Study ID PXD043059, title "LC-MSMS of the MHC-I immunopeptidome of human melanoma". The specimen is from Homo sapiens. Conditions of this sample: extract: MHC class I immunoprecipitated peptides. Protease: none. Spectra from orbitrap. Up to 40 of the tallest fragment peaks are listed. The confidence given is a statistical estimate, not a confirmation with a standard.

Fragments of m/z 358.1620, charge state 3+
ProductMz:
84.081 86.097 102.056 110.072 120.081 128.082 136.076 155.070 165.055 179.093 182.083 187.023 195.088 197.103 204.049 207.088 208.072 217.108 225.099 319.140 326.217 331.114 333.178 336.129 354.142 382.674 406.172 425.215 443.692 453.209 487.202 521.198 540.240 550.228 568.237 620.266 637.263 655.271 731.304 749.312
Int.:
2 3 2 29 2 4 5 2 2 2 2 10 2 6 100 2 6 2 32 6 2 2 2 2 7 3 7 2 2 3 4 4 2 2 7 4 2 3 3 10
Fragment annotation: 102.056 = immonium E, 110.072 = immonium H, 136.076 = immonium Y, 182.083 = y1, 319.140 = y2, 336.129 = int(SHE-H2O), 354.142 = int(SHE), 406.172 = y3, 425.215 = a4, 443.692 = y7++, 453.209 = b4, 487.202 = y8++, 521.198 = y4, 620.266 = y5, 731.304 = y6-H2O, 749.312 = y6
Candidate: VSHEVDSHY
Match probability: 99%
Formula: C46H65N13O17
Calculated monoisotopic mass: 1071.4621 Da
Precursor mass error: +1.9 ppm
Bonds covered: 8 of 8
Organism: Homo sapiens
Observed mass: 1071.464 Da